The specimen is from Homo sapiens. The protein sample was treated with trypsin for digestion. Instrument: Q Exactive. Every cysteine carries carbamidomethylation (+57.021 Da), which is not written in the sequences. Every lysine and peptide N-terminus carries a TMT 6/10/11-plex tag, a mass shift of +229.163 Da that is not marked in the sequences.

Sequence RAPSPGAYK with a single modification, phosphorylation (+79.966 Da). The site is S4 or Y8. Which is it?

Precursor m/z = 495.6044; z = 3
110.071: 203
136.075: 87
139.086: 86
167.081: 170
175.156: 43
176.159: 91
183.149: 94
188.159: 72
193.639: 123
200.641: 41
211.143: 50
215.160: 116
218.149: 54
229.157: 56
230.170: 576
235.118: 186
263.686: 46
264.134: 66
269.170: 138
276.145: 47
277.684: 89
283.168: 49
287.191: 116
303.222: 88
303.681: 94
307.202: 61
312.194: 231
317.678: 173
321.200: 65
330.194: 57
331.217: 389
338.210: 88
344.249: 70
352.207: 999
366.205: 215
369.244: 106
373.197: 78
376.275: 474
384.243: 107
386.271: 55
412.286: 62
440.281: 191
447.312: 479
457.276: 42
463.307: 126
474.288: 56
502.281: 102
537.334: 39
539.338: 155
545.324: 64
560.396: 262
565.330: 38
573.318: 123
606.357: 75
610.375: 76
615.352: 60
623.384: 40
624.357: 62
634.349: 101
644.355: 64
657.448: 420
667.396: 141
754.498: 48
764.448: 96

A modification at S4 accounts for y2 at 539.338, y4 at 667.396 and y5 at 764.448, whereas one at Y8 does not. The modification sits at S4, so the peptide is RAPS[+79.9663]PGAYK.

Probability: 99%
Identified fragments:
376.275  y1
539.338  y2
610.375  y3
667.396  y4
764.448  y5
386.271  b1
193.639  b1^2
229.157  b2^2
277.684  b3^2
440.281  b2-NH3
537.334  b3-NH3
269.170  b3-NH3^2
623.384  b4-H3PO4
312.194  b4-H3PO4^2
136.075  immonium Y
230.170  tag ion